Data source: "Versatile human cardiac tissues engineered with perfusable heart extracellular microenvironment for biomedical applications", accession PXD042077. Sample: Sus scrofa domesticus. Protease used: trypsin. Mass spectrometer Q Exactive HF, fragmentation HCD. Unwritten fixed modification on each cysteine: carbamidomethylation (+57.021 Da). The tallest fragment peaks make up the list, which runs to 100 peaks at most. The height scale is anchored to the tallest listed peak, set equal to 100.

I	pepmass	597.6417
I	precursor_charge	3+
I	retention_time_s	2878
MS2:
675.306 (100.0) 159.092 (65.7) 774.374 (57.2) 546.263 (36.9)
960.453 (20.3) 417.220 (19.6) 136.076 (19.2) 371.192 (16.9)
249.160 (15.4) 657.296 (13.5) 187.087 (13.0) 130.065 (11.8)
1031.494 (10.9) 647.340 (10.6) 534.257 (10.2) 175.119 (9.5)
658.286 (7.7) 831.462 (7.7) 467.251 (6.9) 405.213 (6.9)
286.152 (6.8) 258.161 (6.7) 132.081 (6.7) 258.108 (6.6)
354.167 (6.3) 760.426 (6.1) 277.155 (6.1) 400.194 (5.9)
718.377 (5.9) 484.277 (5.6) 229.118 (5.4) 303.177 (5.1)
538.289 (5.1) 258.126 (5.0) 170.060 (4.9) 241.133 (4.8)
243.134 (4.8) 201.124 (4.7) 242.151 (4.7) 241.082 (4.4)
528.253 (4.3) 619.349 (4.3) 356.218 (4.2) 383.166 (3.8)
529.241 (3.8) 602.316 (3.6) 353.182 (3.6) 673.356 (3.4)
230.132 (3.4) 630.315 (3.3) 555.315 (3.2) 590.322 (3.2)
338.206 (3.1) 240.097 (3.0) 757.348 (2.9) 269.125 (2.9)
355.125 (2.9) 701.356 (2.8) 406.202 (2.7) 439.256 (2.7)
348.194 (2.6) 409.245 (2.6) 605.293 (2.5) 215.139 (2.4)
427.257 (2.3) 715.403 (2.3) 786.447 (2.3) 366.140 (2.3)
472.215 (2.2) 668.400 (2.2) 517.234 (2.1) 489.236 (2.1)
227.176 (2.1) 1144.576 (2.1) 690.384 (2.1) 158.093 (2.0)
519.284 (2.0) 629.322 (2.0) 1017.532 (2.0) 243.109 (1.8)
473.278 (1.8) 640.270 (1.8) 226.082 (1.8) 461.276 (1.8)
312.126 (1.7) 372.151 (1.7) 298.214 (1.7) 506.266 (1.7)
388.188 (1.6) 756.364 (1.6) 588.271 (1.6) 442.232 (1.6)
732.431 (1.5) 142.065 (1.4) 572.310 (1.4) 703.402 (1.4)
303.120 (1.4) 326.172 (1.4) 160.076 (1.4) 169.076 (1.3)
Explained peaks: y1 +R at 175.12; y2 +Q at 303.18; y3 +N at 417.22; y4 +E at 546.26; y5 +E at 675.31; y6 +V at 774.37; y7 +W at 960.45; y8 +A at 1031.49; y9 +L at 1144.58; b2 +YL at 277.16; b3 +Q at 405.21; b4 +E at 534.26; b5 +L at 647.34; b6 +L at 760.43; b7 +A at 831.46; b8 +W at 1017.53; y1-NH3 at 158.09; y2-NH3 at 286.15; y3-NH3 at 400.19; y4-H2O at 528.25; y4-NH3 at 529.24; y5-H2O at 657.30; y6-H2O at 756.36; y6-NH3 at 757.35; y7-NH3(2+) at 472.22; b3-NH3 at 388.19; b4-NH3 at 517.23; b5-NH3 at 630.32; a2 at 249.16; a5 at 619.35; a6 at 732.43; int(VE-CO) at 201.12; int(EL-CO) at 215.14; int(LL) at 227.18; int(VE) at 229.12; int(QE-H2O) at 240.10; int(LQ) at 242.15; int(NQ) at 243.11; int(EL) at 243.13; int(QE) at 258.11; int(LLA) at 298.21; int(ELL-H2O) at 338.21; int(LQE-H2O) at 353.18; int(ELL) at 356.22; int(LQE) at 371.19; int(ENQ) at 372.15; int(ELLA) at 427.26; int(LQEL) at 484.28; immonium Y at 136.08; immonium W at 159.09
Likeliest peptide: YLQELLAWVEENQR
Posterior probability: 99%
Modifications: none; Error: +1.9 ppm; Matched intensity: 76%; Neutral mass: 1789.903 Da; Order taken from the database: Y1-L2